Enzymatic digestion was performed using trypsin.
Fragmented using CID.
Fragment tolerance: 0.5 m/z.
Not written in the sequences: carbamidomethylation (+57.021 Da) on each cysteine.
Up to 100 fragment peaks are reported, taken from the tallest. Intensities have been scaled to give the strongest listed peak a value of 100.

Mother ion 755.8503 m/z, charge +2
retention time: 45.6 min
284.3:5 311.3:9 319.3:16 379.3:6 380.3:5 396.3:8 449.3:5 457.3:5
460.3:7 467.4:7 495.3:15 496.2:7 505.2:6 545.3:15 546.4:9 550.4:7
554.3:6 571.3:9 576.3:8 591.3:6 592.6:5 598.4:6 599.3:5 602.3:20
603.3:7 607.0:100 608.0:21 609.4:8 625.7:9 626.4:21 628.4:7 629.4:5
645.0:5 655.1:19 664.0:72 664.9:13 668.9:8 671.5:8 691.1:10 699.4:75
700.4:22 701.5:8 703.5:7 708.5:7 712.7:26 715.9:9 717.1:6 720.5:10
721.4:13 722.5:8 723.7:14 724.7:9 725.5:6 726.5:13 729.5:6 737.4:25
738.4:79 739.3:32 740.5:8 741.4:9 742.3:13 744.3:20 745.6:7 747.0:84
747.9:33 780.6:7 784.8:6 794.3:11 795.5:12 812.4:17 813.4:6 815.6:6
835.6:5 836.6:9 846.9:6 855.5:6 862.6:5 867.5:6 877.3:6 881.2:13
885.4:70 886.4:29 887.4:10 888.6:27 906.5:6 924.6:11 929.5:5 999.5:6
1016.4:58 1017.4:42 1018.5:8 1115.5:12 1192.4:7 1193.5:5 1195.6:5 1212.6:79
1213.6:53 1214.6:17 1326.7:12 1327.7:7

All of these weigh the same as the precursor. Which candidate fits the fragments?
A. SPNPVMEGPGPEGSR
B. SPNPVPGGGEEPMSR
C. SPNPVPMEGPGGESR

Chosen: A (SPNPVMEGPGPEGSR). b and y ions that find a matching peak: 17 for A, 13 for B and 14 for C.

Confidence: 0.99
Peak labels:
- y3, 319.3
- b4-17, 379.3
- b4, 396.3
- a5, 467.4
- b5, 495.3
- b5+i, 496.2
- y5, 545.3
- y6, 602.3
- y6+i, 603.3
- y12^2, 607.0
- b6-17, 609.4
- b6, 626.4
- y13^2, 664.0
- y7, 699.4
- y7+i, 700.4
- y14^2, 712.7
- b7-18, 737.4
- precursor-18^2, 747.0
- b8-17, 795.5
- b8, 812.4
- b8+i, 813.4
- y9-18, 867.5
- y9, 885.4
- y9+i, 886.4
- y10-17, 999.5
- y10, 1016.4
- y10+i, 1017.4
- y11, 1115.5
- b12, 1192.4
- b12+i, 1193.5
- y12-17, 1195.6
- y12, 1212.6
- y12+i, 1213.6
- y13, 1326.7
- y13+i, 1327.7